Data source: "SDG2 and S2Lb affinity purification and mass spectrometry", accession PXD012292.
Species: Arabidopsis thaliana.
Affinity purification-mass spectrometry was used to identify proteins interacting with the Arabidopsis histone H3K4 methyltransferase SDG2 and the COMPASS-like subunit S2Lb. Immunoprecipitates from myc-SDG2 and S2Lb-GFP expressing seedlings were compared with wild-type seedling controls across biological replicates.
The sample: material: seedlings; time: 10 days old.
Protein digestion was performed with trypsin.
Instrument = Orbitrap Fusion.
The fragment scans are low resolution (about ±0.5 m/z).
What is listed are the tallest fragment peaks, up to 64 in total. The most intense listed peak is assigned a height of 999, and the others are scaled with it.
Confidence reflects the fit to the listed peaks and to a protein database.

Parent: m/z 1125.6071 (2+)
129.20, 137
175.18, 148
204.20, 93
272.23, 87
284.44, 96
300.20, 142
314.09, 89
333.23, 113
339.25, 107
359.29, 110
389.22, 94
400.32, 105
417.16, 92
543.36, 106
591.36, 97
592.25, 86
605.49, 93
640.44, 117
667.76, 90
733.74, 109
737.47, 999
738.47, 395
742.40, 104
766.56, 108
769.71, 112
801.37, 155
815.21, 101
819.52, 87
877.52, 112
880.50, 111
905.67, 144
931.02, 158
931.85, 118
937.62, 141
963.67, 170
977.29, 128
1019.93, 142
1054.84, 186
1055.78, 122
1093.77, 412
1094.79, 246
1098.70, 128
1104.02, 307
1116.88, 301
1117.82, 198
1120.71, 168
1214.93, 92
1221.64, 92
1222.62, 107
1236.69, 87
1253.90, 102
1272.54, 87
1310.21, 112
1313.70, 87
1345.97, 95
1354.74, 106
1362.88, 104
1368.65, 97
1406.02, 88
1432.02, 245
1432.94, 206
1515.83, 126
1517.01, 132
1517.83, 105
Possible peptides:
1. AALTSLDM[+15.9949]PLQGVSLPPPLADK: confident, 99%
Modifications: oxidation on M8 | Chemical formula: C100H168N24O32S | Calculated monoisotopic mass: 2249.1977 Da
Fragment matches:
129.20, 137 = y1-H2O
175.18, 148 = ?
204.20, 93 = ?
272.23, 87 = ?
284.44, 96 = ?
300.20, 142 = ?
314.09, 89 = ?
333.23, 113 = y3
339.25, 107 = b4-H2O
359.29, 110 = ?
389.22, 94 = ?
400.32, 105 = ?
417.16, 92 = ?
543.36, 106 = y5
591.36, 97 = ?
592.25, 86 = ?
605.49, 93 = ?
640.44, 117 = y6
667.76, 90 = ?
733.74, 109 = ?
737.47, 999 = y7
738.47, 395 = y7+i
742.40, 104 = ?
766.56, 108 = ?
769.71, 112 = ?
801.37, 155 = b8-H2O
815.21, 101 = ?
819.52, 87 = b8
877.52, 112 = ?
880.50, 111 = ?
905.67, 144 = ?
931.02, 158 = ?
931.85, 118 = ?
937.62, 141 = y9
963.67, 170 = ?
977.29, 128 = ?
1019.93, 142 = ?
1054.84, 186 = y20^2
1055.78, 122 = ?
1093.77, 412 = y11
1094.79, 246 = y11+i
1098.70, 128 = ?
1104.02, 307 = ?
1116.88, 301 = precursor-H2O^2
1117.82, 198 = ?
1120.71, 168 = ?
1214.93, 92 = ?
1221.64, 92 = y12
1222.62, 107 = ?
1236.69, 87 = ?
1253.90, 102 = ?
1272.54, 87 = ?
1310.21, 112 = ?
1313.70, 87 = b13
1345.97, 95 = ?
1354.74, 106 = ?
1362.88, 104 = ?
1368.65, 97 = ?
1406.02, 88 = ?
1432.02, 245 = y14
1432.94, 206 = y14+i
1515.83, 126 = ?
1517.01, 132 = ?
1517.83, 105 = ?